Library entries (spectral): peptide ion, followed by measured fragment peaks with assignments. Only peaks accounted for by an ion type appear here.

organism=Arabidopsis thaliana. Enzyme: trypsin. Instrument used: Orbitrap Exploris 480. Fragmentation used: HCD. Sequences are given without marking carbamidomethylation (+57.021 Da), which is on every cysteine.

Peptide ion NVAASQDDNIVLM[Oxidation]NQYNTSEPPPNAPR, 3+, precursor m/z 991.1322
136.076 20 Imm-Y
175.119 40 y1
186.125 280 a2
195.114 26 internal-PP
214.120 311 b2
216.099 58 internal-SQ
243.111 41 internal-NQ
261.130 40 internal-LM[Oxidation]
262.086 32 internal-M[Oxidation]N
272.173 131 y2
277.658 24 y5++
285.158 156 b3
326.185 231 y6++
339.169 22 b4-NH3
343.211 57 y3
345.104 24 internal-DDN
356.196 97 b4
374.712 377 y7++
379.165 19 internal-YNT
390.147 53 internal-M[Oxidation]NQ
406.175 18 internal-NQY
443.232 24 b5
477.251 26 internal-PPPNA
554.308 137 y5
651.361 176 y6
669.292 20 b7-NH3
731.390 53 y7-NH3
748.415 999 y7
877.459 74 y8
964.491 117 y9
965.487 125 y9 M+1
1011.451 51 b10-NH3
1028.477 91 b10
1065.543 77 y10
1127.538 29 b11
1128.539 31 b11 M+1
1162.562 36 y11-NH3
1179.579 104 y11
1180.575 131 y11 M+1
1342.653 56 y12
Confidence in the match: confident, 99%